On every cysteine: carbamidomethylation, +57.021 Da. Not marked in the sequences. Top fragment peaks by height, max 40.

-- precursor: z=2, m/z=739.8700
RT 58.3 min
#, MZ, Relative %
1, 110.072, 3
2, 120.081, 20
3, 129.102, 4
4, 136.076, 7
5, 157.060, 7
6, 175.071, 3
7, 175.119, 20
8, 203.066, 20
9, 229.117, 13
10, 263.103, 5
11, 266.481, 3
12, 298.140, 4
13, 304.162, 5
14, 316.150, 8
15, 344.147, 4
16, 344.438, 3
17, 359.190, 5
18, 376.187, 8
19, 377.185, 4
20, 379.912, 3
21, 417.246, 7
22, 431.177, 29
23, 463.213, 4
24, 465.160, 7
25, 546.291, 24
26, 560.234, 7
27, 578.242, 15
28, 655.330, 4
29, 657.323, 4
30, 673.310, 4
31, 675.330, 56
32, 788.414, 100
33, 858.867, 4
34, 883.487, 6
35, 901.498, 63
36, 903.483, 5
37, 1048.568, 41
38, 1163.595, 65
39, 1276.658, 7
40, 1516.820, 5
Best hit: SDIDFLIEEIER
Match probability: 0.99
Runners-up: none
PTMs: none
Theoretical neutral mass: 1477.7300 Da
Error: -3.1 ppm
Bond coverage: 10 of 11
Protein: Glutamate decarboxylase 1 (GAD1, Q99259)
Residues: 578-589
Stretches of unproven order: S1-D2
Fragment matches:
mz,ion
175.119,y1
304.162,y2
417.246,y3
546.291,y4
675.330,y5
788.414,y6
901.498,y7
1048.568,y8
1163.595,y9
203.066,b2
316.150,b3
431.177,b4
578.242,b5
657.323,y5-H2O
883.487,y7-H2O
298.140,b3-H2O
560.234,b5-H2O
175.071,a2
229.117,internal DI
263.103,internal DF
344.147,internal DID
376.187,internal IDF
120.081,imm(F)

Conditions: Organism: Homo sapiens. Fragmentation used: HCD.